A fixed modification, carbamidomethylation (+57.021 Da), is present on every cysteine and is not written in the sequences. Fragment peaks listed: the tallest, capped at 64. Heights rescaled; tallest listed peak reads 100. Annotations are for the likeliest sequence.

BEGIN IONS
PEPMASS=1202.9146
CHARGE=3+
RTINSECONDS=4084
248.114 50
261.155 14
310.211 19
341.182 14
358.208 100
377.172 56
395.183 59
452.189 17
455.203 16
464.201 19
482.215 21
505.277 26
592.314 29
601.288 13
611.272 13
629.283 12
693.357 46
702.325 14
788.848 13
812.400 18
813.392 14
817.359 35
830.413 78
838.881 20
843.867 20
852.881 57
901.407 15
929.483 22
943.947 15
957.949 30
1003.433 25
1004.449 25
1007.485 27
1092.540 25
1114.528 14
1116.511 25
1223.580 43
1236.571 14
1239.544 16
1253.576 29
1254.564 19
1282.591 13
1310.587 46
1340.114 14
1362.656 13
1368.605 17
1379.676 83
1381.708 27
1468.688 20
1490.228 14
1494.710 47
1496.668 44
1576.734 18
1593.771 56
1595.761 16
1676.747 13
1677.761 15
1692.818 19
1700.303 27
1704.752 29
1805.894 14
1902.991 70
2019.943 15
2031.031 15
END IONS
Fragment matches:
y2	261.155
internal PLV	310.211
y3-NH3	341.182
y3	358.208
b3-H2O	377.172
b3	395.183
b4-H2O	464.201
b4	482.215
y4	505.277
y5	592.314
a5	601.288
b5-H2O	611.272
b5	629.283
b14++	788.848
b7	817.359
b16-H2O++	843.867
b16++	852.881
b17++	901.407
b18++	957.949
b9	1003.433
b19++	1007.485
b21++	1092.540
b10	1116.511
b11	1253.576
a12	1282.591
b12	1310.587
y14-NH3	1576.734
y14	1593.771
a16	1676.747
a16 M+1	1677.761
y15	1692.818
b16	1704.752
y17	1902.991
y19	2031.031
Best match: HAWSFSTGELHGHEGAPLVIGDVMYVHSSFPNK [very strong]
Molecular formula: C164H236N44O47S
Explained intensity: 55%
Bond coverage: 18 of 32
Observed mass: 3605.722 Da

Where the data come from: Species: Hyphomicrobium sp. MC8b. Protease used: trypsin. Acquisition was done on Q Exactive HF.